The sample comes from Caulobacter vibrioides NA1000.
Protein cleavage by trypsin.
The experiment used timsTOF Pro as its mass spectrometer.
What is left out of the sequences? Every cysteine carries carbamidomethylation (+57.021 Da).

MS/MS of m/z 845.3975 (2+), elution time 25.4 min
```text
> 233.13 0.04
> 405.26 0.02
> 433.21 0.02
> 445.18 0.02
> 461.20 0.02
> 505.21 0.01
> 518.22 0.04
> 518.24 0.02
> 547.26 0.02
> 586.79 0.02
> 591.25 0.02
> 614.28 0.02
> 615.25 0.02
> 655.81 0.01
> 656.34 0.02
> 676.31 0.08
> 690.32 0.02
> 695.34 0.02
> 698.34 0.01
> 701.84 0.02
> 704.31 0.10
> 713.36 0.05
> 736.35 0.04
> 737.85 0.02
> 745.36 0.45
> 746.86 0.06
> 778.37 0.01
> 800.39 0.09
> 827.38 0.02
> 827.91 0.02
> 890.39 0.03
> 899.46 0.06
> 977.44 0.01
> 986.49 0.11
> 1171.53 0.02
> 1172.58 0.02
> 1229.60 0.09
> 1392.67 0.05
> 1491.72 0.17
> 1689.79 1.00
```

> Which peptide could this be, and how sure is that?
AEPYGWSVSGHDGTVK
Probability correct: 99%
Other candidates: nothing close

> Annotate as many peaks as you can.
1689.79 [p], 745.36 [y(14) 2+], 986.49 [y(10)], 704.31 [b(6)], 1229.60 [y(12)], 800.39 [y(8)], 676.31 [a(6)], 899.46 [y(9)], 1392.67 [y(13)], 713.36 [y(7)], 518.22 [b(5)], 736.35 [y(14)-H2O 2+], 890.39 [b(8)], 591.25 [int PYGWS], 1172.58 [y(11)], 461.20 [b(4)], 433.21 [a(4)], 656.34 [y(6)], 586.79 [y(11) 2+], 1171.53 [b(11)], 695.34 [y(7)-H2O], 977.44 [b(9)]

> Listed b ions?
b4, b5, b6, b8, b9 and b11.